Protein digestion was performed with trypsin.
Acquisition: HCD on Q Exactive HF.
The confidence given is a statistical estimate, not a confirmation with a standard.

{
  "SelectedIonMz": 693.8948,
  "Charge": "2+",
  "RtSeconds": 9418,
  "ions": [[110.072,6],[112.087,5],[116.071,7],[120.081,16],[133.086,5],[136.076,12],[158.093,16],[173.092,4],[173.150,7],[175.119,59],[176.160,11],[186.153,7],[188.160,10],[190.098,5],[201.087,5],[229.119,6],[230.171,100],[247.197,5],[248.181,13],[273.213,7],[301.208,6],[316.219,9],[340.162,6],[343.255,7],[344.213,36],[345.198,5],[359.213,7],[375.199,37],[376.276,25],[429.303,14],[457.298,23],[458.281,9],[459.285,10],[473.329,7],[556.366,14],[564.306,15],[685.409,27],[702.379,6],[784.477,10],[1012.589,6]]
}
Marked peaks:
- y1, 175.12
- y3, 375.20
- y6, 702.38
- b1, 344.21
- b2, 457.30
- b3, 556.37
- b4, 685.41
- b5, 784.48
- b7, 1012.59
- y1-NH3, 158.09
- a1, 316.22
- a2, 429.30
- int AE-CO, 173.09
- int AE, 201.09
- int VE, 229.12
- immonium R-NH3, 112.09
- cleaved tag, 230.17
Possible identities: {"(tmt)-NIVEVLDAER": "very strong"}
Matched intensity: 65%
Cleavages seen: 7 of 9
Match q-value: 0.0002
Neutral mass: 1385.775 Da
Residues the ladder does not order: L6-D7, A8-E9